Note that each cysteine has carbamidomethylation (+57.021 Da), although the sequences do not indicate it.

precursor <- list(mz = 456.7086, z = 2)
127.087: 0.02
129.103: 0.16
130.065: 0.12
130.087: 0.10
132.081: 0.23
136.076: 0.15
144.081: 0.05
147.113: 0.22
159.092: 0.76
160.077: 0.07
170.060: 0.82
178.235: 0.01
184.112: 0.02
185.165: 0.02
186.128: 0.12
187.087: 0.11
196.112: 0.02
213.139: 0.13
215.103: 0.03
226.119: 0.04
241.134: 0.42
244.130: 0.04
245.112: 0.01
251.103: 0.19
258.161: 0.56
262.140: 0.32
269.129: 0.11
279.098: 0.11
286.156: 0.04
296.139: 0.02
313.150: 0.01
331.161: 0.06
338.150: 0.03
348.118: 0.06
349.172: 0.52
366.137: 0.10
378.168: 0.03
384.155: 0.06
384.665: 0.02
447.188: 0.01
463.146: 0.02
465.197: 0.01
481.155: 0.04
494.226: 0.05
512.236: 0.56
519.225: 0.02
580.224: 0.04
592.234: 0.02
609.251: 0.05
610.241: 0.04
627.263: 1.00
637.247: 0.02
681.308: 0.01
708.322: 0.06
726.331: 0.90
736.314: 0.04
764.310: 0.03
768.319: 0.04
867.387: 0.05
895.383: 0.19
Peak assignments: 147.113 y1 +K; 262.140 y2 +D; 349.172 y3 +S; 512.236 y4 +Y; 627.263 y5 +D; 726.331 y6 +V; 286.156 b2 +WV; 129.103 y1-18; 130.087 y1-17; 244.130 y2-18; 245.112 y2-17; 331.161 y3-18; 494.226 y4-18; 609.251 y5-18; 610.241 y5-17; 708.322 y6-18; 258.161 a2; 215.103 internal VD; 251.103 internal YS; 279.098 internal DY; 378.168 internal VDY; 465.197 internal VDYS; 481.155 internal DYSD; 136.076 imm(Y); 159.092 imm(W)
Hits: {"WVDYSDK": 0.99}
Modifications: none
Chemical formula: C42H57N9O14
Calculated mass: 911.4025 Da
Precursor mass error: +0.2 ppm
Intensity explained: 66%
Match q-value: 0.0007

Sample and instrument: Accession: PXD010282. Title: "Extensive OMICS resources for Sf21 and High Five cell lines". Organisms in this study: Spodoptera frugiperda and Trichoplusia ni. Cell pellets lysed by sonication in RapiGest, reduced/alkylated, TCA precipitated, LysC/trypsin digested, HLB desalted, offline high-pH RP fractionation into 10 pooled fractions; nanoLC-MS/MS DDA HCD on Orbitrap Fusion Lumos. Sample conditions: strain: High Five; material: cells; extract: tryptic peptides, high pH reversed-phase prefractionated; method: MaxQuant Andromeda peak list, HCD FTMS. Proteins were proteolysed with trypsin. Charge deconvolution was applied to those fragments whose charge was readable.